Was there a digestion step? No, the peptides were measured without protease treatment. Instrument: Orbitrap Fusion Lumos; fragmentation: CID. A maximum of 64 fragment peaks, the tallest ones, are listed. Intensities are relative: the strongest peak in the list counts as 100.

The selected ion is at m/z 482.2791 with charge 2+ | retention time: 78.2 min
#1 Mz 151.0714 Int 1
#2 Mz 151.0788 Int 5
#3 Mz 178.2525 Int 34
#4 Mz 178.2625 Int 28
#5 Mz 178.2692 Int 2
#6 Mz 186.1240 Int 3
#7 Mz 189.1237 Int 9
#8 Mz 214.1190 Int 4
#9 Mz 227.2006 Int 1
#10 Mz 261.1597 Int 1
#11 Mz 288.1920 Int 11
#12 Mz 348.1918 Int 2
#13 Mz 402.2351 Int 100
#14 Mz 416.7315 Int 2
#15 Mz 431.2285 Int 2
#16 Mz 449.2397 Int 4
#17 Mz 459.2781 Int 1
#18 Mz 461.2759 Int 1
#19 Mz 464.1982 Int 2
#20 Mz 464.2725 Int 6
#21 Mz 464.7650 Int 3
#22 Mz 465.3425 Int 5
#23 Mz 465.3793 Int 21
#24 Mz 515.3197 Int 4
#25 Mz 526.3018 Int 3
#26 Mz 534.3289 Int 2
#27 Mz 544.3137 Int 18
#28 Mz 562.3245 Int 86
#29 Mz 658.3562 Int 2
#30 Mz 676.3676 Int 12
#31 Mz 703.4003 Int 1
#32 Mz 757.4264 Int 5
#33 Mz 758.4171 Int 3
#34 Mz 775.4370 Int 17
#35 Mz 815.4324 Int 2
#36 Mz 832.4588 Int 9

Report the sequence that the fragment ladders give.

With a charge of 2+, the precursor at m/z 482.2791 amounts to 962.544 Da as a neutral molecule.

The y-ion series, read from the C-terminus, with a start of 19.018 (water plus a proton):
y2 189.1237: +170.1059 = a gap that fits A + V, or G + L/I (order open)
y3 288.1920: +99.0683 = V
y4 402.2351: +114.0431 = N
y5 515.3197: +113.0846 = L/I
y7 703.4003: +188.0806 = a gap that fits G + M, or S + T (order open)
Final y -> MH+: 260.15 = a gap that fits F + L/I (order open)

b ions in order from the N-terminus, measured from a proton (1.007):
b2 261.1597: +260.1524 = a gap that fits F + L/I (order open)
b3 348.1918: +87.0321 = S
b4 449.2397: +101.0479 = T
b5 562.3245: +113.0848 = L/I
b6 676.3676: +114.0431 = N
b7 775.4370: +99.0694 = V
b8 832.4588: +57.0218 = G
Subtracting water and the last b ion from MH+: 113.08 = L/I

Sequence with mass gaps: <gap 260.1524>STLNVGL. L = Leu or Ile.

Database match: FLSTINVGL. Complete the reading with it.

260.1524 = FL (calculated 260.152)
Total: 962.544 Da calculated, 962.544 Da from the precursor.

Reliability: firm
Peak identities: 402.24 y4+ | 562.32 b5+ | 544.31 b5-H2O+ | 775.44 b7+ | 676.37 b6+ | 288.19 y3+ | 189.12 y2+ | 832.46 b8+ | 757.43 b7-H2O+ | 515.32 y5+ | 214.12 internal NV | 449.24 b4+ | 186.12 internal NV-CO | 758.42 b7-NH3+ | 815.43 b8-NH3+ | 658.36 b6-H2O+ | 348.19 b3+ | 431.23 b4-H2O+ | 534.33 a5+ | 261.16 b2+ | 703.40 y7+